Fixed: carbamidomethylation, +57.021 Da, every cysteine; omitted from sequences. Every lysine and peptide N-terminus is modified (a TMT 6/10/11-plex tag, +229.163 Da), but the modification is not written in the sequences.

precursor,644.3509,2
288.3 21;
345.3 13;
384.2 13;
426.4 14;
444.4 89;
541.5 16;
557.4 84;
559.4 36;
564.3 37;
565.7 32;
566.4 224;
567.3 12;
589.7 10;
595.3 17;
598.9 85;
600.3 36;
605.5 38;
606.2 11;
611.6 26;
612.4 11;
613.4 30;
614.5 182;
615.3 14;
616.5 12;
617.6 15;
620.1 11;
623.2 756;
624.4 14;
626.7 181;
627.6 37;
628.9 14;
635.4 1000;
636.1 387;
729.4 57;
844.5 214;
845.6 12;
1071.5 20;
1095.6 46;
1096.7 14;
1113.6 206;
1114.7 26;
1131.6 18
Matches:
1. QQNEDLRR: 0.95
Modified residues: only the fixed ones; Monoisotopic mass: 1286.6894 Da; Mass error: -1.7 ppm; Share of listed intensity explained: 44%; Source protein: Alpha-(1,6)-fucosyltransferase (FUT8, Q9BYC5); Location: 55-62; Measured neutral mass: 1286.687 Da
Peak annotations:
| m/z | ion |
|---|---|
| 444.4 | y3 |
| 557.4 | b7++ |
| 559.4 | y4 |
| 600.3 | b3 |
| 635.4 | p-H2O++ |
| 729.4 | b4 |
| 844.5 | b5 |
| 845.6 | b5 isotope |
| 1095.6 | b7-H2O |
| 1113.6 | b7 |
| 1114.7 | b7 isotope |

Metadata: Taxonomy: Homo sapiens. The protease used was trypsin. Mass spectrometer: Orbitrap Fusion Lumos. Fragmentation method: CID. Low-resolution MS/MS; allow 0.5 m/z on fragment masses.